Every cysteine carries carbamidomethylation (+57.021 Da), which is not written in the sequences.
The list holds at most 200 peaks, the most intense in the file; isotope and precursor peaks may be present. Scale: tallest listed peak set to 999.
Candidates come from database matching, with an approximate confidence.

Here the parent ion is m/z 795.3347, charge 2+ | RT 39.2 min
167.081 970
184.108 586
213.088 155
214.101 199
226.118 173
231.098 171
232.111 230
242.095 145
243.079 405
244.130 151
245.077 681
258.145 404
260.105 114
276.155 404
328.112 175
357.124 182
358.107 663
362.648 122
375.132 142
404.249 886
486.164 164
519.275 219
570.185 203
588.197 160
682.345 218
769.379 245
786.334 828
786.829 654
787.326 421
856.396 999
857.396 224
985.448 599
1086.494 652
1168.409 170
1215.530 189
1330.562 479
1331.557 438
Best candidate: QMEETDSSYDKEK (confidence 99%)
PTMs: none; Calculated mass: 1588.6563 Da; Precursor error: -0.9 ppm; Explained intensity: 58%; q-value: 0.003; Observed mass: 1588.655 Da; Order not fixed by the main ion series: Q1-M2, E3-D6, E12-K13
Assignments: int. ET-18 213.088, int. ET 231.098, a2 232.111, b2-18 242.095, b2-17 243.079, int. DK 244.130, y2-18 258.145, b2 260.105, y2 276.155, y3 404.249, y4 519.275, y5 682.345, y6 769.379, precursor-18^2+ 786.334, precursor-18^2+ isotope 786.829, precursor-18^2+ 2nd isotope 787.326, y7 856.396, y7 isotope 857.396, b10-18 1168.409, y11 1330.562, y11 isotope 1331.557

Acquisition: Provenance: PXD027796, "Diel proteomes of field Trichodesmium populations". Protease used: trypsin. Recorded on Q Exactive HF.